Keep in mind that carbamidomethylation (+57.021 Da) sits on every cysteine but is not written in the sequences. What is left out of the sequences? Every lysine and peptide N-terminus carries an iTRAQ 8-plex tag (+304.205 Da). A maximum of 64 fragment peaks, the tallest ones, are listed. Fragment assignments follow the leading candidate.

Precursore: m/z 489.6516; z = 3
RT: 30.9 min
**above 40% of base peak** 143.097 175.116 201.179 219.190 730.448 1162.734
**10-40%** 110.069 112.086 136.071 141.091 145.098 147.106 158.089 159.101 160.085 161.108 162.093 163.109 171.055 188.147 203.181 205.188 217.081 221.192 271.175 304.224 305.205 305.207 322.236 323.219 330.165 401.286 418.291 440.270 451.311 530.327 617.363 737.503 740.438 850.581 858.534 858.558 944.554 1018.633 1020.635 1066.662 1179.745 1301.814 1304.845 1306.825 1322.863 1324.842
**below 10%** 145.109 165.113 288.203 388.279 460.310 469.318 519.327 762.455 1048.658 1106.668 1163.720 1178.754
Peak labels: y1+ +R at 175.12, y2+ +L at 288.20, y3+ +L at 401.29, y4+ +E at 530.33, y5+ +S at 617.36, y6+ +L at 730.45, b1+ +K at 737.50, b2+ +L at 850.58, b3++ +S at 469.32, b4+ +E at 1066.66, b5+ +L at 1179.75, y2-NH3+ at 271.18, b3-H2O++ at 460.31, b4-H2O+ at 1048.66, b5-NH3+ at 1162.73, int LSE at 330.17, immonium R-NH3 at 112.09
First choice: KLSELLR
Probability correct: 90%
Mods: only the fixed ones | Chemical formula: C52[13C]14H119N17[15N]2O17 | Theoretical neutral mass: 1465.9442 Da | Error: -7.6 ppm | Bond coverage: 6 of 6 | Precursor neutral mass: 1465.933 Da | Order taken from the database: none

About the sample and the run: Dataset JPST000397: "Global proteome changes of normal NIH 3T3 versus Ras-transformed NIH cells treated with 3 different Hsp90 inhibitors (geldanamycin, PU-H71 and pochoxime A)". Sample organism: Mus musculus. Protease: trypsin. Analysis was carried out on TripleTOF 5600.